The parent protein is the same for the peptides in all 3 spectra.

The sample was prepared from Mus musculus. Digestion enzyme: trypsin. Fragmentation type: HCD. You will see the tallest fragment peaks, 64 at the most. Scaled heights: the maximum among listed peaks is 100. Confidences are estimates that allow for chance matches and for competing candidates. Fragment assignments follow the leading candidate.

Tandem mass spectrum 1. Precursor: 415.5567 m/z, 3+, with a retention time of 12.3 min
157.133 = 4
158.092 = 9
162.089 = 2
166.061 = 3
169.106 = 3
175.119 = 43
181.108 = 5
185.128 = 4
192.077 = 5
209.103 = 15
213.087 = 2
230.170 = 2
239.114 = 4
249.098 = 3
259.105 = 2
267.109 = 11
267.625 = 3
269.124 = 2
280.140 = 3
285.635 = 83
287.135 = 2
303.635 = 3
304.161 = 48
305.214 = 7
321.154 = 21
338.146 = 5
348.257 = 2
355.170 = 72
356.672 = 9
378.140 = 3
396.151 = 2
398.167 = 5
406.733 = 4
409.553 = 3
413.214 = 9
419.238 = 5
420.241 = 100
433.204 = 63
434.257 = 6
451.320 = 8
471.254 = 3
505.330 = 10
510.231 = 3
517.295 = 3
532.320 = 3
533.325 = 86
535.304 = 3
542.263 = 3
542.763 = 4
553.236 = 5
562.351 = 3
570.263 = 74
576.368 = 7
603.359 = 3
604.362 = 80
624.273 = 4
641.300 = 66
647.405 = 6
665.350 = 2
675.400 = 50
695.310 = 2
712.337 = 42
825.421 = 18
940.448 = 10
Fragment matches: 175.119 y1 +R, 304.161 y2 +E, 433.204 y3 +E, 570.263 y4 +H, 285.635 y4^2+, 641.300 y5 +A, 321.154 y5^2+, 712.337 y6 +A, 356.672 y6^2+, 825.421 y7 +L, 413.214 y7^2+, 420.241 b1 +(tmtpro)-D, 533.325 b2 +L, 604.362 b3 +A, 675.400 b4 +A, 406.733 b5^2+ +H, 471.254 b6^2+ +E, 158.092 y1-17, 287.135 y2-17, 553.236 y4-17, 624.273 y5-17, 695.310 y6-17, 505.330 a2, 576.368 a3, 647.405 a4, 409.553 precursor-18^3+, 157.133 int LA-28, 181.108 int AH-28, 185.128 int LA, 209.103 int AH, 239.114 int HE-28, 249.098 int HE-18, 267.109 int HE, 280.140 int AAH, 338.146 int AHE, 378.140 int HEE-18, 396.151 int HEE, 305.214 whole tag
Likeliest peptide: (tmtpro)-DLAAHEER
Probability correct: 99%

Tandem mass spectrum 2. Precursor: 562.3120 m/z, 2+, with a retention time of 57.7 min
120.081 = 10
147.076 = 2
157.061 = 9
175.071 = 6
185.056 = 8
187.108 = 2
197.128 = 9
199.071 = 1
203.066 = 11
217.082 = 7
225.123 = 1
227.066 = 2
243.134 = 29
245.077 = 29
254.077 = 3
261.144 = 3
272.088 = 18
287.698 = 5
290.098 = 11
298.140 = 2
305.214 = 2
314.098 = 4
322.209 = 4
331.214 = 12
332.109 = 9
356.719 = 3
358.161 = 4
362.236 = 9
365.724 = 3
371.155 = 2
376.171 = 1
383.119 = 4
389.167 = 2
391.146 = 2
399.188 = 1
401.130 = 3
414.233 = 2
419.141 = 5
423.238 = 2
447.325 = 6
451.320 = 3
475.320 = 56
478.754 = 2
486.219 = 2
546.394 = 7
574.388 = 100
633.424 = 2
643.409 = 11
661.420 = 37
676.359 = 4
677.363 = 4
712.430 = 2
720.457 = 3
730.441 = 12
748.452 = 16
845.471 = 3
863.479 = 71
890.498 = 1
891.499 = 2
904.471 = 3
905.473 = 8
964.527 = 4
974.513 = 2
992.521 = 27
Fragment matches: 261.144 y2 +EL, 376.171 y3 +D, 362.236 b1 +(tmtpro)-G, 475.320 b2 +L, 574.388 b3 +V, 661.420 b4 +S, 748.452 b5 +S, 863.479 b6 +D, 992.521 b7 +E, 243.134 y2-18, 358.161 y3-18, 643.409 b4-18, 730.441 b5-18, 845.471 b6-18, 974.513 b7-18, 447.325 a2, 546.394 a3, 633.424 a4, 720.457 a5, 964.527 a7, 147.076 int SS-28, 157.061 int SS-18, 175.071 int SS, 185.056 int SD-18, 187.108 int VS, 203.066 int SD, 217.082 int DE-28, 227.066 int DE-18, 245.077 int DE, 272.088 int SSD-18, 290.098 int SSD, 314.098 int SDE-18, 332.109 int SDE, 389.167 int VSSD, 419.141 int SSDE, 305.214 whole tag
Likeliest peptide: (tmtpro)-GLVSSDEL
Probability correct: 99%

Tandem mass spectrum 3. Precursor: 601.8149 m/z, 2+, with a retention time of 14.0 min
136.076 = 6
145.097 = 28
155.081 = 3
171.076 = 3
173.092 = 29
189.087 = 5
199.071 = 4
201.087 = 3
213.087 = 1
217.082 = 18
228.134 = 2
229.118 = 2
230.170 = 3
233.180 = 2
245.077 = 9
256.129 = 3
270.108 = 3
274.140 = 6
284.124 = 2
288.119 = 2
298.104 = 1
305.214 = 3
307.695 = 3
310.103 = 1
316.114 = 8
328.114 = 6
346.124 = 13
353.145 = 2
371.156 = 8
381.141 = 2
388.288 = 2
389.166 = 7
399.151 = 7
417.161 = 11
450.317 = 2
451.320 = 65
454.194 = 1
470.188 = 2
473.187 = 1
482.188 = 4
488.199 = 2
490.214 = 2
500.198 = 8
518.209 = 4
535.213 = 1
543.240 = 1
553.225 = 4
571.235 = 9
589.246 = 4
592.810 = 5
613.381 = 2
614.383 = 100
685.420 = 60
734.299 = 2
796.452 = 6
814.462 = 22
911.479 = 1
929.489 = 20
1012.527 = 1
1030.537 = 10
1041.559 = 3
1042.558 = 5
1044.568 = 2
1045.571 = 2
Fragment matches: 451.320 y1 +K(tmtpro), 614.383 y2 +Y, 685.420 y3 +A, 814.462 y4 +E, 929.489 y5 +D, 1030.537 y6 +T, 173.092 b2 +TA, 274.140 b3 +T, 389.166 b4 +D, 518.209 b5 +E, 589.246 b6 +A, 796.452 y4-18, 911.479 y5-18, 1012.527 y6-18, 155.081 b2-18, 256.129 b3-18, 371.156 b4-18, 500.198 b5-18, 571.235 b6-18, 734.299 b7-18, 145.097 a2, 490.214 a5, 592.810 precursor-18^2+, 189.087 int TD-28, 199.071 int TD-18, 201.087 int EA, 217.082 int TD, 245.077 int DE, 270.108 int ATD-18, 288.119 int ATD, 298.104 int DEA-18, 316.114 int DEA, 328.114 int TDE-18, 346.124 int TDE, 417.161 int ATDE, 136.076 imm Y, 305.214 whole tag
Likeliest peptide: TATDEAYK(tmtpro)
Probability correct: 99%

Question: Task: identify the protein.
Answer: Spectrin alpha chain, non-erythrocytic 1 (Sptan1, P16546).